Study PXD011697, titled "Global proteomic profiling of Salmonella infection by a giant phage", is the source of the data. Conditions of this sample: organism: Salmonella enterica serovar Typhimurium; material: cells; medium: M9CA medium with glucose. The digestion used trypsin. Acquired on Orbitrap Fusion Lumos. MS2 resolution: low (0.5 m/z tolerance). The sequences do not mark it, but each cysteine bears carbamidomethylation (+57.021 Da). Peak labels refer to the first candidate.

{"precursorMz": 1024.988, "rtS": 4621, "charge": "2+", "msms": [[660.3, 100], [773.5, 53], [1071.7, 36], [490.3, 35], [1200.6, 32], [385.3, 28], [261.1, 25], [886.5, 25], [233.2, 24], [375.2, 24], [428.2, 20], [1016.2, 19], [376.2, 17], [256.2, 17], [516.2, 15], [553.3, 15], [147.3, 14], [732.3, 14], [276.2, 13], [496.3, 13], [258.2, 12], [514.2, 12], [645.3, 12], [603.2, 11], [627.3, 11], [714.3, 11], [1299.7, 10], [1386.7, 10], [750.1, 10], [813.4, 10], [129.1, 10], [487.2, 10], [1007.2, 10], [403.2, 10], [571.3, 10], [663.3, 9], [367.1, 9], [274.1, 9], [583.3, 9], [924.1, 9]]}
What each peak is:
147.3: y1 +K
276.2: y2 +E
375.2: y3 +V
490.3: y4 +D
603.2: y5 +L
660.3: y6 +G
773.5: y7 +I
886.5: y8 +I
1071.7: y10 +GQ
1200.6: y11 +E
1299.7: y12 +V
1386.7: y13 +S
261.1: b2 +ME
376.2: b3 +D
663.3: b6 +GTE
129.1: y1-H2O
258.2: y2-H2O
516.2: b5-H2O
645.3: b6-H2O
732.3: b7-H2O
233.2: a2
1016.2: prec-H2O 2+
Top hit: MEDGTESVEGQIIGLDVEK [0.99]
Matched intensity: 70%
Cleavages seen: 14 of 18
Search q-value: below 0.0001
Residues whose order the peaks leave open: M1-E2, G4-E6, G10-Q11